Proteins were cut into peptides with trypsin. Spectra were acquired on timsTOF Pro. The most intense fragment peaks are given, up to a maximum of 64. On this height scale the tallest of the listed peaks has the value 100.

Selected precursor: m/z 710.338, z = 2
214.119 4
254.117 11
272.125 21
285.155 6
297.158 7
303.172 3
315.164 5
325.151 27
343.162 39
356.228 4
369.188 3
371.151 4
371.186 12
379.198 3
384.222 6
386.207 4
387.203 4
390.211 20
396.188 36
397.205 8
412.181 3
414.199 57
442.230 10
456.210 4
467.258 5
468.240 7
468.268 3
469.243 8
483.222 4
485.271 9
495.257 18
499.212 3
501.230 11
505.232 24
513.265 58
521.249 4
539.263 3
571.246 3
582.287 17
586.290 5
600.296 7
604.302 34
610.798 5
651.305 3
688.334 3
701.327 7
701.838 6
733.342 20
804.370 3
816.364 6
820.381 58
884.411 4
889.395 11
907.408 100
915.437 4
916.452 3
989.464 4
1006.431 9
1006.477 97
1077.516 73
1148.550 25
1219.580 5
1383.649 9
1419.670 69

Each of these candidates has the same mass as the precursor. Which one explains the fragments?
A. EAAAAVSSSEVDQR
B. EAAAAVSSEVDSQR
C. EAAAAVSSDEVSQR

Best fit: B
Matched ions (b and y): 14 for A, 19 for B and 15 for C.

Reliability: confident
Annotated peaks: y2 303.172, y3 390.211, y4 505.232, y5 604.302, y6 733.342, y7 820.381, y8 907.408, y9 1006.477, y10 1077.516, y10 2+ 539.263, y11 1148.550, y12 1219.580, b3 272.125, b4 343.162, b5 414.199, b6 513.265, b7 600.296, b9 816.364, b10 915.437, y5-H2O 586.290, y8-H2O 889.395, y9-NH3 989.464, b3-H2O 254.117, b4-H2O 325.151, b5-H2O 396.188, b6-H2O 495.257, b7-H2O 582.287, a4 315.164, a6 485.271, p-H2O 2+ 701.327, p-NH3 2+ 701.838, p 1419.670, internal-AAA 214.119, internal-AAAA 285.155